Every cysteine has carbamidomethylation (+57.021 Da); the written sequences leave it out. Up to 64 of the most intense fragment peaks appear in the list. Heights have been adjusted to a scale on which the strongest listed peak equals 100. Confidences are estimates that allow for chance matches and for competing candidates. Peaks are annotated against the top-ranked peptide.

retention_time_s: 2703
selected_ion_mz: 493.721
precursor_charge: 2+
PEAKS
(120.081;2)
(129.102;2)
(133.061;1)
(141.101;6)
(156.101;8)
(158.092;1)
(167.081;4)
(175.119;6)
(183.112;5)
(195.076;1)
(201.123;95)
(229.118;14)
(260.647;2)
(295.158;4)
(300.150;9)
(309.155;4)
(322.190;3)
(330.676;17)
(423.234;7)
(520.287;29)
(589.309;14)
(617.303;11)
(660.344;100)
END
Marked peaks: 175.119: y1 +R, 322.190: y2 +F, 423.234: y3 +T, 520.287: y4 +P, 260.647: y4^2+, 229.118: b2 +DI, 158.092: y1-17, 589.309: y5-98, 295.158: y5-98^2+, 660.344: y6-98, 330.676: y6-98^2+, 201.123: a2, 120.081: imm F
Proposed sequence: DIAS[+79.9663]PTFR (0.99)
Elemental formula: C40H64N11O16P
Calculated monoisotopic mass: 985.4270 Da
Bonds covered: 5 of 7
Species: Homo sapiens
Measured neutral mass: 985.427 Da
Order not shown by the fragments: D1-I2, A3-S4

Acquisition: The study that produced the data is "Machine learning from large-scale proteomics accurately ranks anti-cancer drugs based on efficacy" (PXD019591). Species of origin: Homo sapiens. Sample details: material: cancer cell line. Proteins were cut into peptides with trypsin. The peptides were measured on Q Exactive Plus.